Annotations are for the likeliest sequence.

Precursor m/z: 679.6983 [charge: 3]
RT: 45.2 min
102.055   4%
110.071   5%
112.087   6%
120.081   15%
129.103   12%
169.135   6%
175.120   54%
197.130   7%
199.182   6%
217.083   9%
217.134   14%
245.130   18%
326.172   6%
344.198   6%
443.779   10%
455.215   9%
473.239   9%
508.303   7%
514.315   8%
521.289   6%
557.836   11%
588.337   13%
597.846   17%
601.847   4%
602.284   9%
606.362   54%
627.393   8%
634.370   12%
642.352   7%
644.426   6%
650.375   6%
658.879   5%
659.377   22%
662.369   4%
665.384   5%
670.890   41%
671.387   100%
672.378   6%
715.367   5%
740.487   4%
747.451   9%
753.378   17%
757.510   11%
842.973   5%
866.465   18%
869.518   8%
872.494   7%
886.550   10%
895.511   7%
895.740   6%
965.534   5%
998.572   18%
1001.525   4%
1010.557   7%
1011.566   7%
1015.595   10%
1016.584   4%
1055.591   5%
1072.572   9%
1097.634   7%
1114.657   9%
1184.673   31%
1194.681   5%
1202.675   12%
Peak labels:
y5 588.34
y6 659.38
y8 872.49
y9 1001.53
y10 1072.57
b2 197.13
b3 326.17
b7 753.38
b8 866.47
b9 965.53
y1-H2O 129.10
y6-NH3 642.35
a2 169.14
Imm-E 102.06
Candidate sequences: {"VPELDAQLVAENVAAQIEK": 0.90}
Mods: none | Calculated mass: 2036.0790 Da | Intensity explained: 17% | Backbone bonds with an ion: 9 of 18 | Protein match: Small ribosomal subunit protein uS3 (rpsC, A0A1M6G884) | Measured neutral mass: 2036.073 Da | Residues the ladder does not order: V1-P2, L4-Q7, N12-V13, A15-K19

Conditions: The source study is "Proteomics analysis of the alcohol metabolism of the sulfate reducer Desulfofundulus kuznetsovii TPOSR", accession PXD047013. Species: Desulfofundulus sp. TPOSR. Experimental condition: strain: TPOSR (DSM 110707); genome: GCF_011393055.1; material: cells; treatment: lactate (20 mM) as electron donor; time: mid-exponential phase. The proteins had been digested by trypsin. Instrument: Orbitrap Exploris 480 (fragmentation by HCD).